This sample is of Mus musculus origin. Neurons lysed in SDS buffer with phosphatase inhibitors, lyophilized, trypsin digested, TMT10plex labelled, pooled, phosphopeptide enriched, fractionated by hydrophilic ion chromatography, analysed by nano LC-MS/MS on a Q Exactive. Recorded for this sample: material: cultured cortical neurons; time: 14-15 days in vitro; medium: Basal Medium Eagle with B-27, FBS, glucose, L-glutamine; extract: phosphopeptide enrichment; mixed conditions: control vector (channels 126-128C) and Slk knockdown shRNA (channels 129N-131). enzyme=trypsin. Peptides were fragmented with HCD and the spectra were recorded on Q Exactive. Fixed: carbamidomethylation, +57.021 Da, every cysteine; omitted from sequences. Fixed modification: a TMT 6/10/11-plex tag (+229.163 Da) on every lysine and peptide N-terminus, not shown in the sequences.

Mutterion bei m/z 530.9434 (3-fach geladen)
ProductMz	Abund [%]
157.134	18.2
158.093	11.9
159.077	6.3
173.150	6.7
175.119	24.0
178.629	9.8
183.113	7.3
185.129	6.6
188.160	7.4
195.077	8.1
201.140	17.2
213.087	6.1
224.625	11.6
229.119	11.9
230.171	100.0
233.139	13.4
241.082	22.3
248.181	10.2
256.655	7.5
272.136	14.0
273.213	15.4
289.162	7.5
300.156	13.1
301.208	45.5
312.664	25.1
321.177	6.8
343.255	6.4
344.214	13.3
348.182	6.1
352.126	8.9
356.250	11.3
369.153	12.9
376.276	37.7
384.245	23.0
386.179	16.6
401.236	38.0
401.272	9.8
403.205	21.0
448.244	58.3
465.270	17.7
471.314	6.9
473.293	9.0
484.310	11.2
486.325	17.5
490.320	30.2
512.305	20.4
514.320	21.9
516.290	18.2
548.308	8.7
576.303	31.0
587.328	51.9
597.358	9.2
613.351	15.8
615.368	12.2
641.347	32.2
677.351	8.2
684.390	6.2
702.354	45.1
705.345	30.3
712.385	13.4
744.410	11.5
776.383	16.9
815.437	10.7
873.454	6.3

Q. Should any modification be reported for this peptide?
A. Yes. To report: oxidation on M2.

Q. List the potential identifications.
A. AM[+15.9949]QEAIDAINNR
Conf.: very strong

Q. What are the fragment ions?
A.
158.093 y1-NH3
175.119 y1
230.171 whole tag
272.136 y2-NH3
273.213 a1
289.162 y2
300.156 internal-AID
301.208 b1
384.245 b2-CH4SO
386.179 y3-NH3
403.205 y3
448.244 b2
512.305 b3-CH4SO
516.290 y4
548.308 a3
576.303 b3
587.328 y5
641.347 b4-CH4SO
677.351 a4
702.354 y6
705.345 b4
712.385 b5-CH4SO
776.383 b5
815.437 y7

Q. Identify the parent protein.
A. Kinesin-like protein KIF21B (Kif21b, Q9QXL1), residues 441 to 452.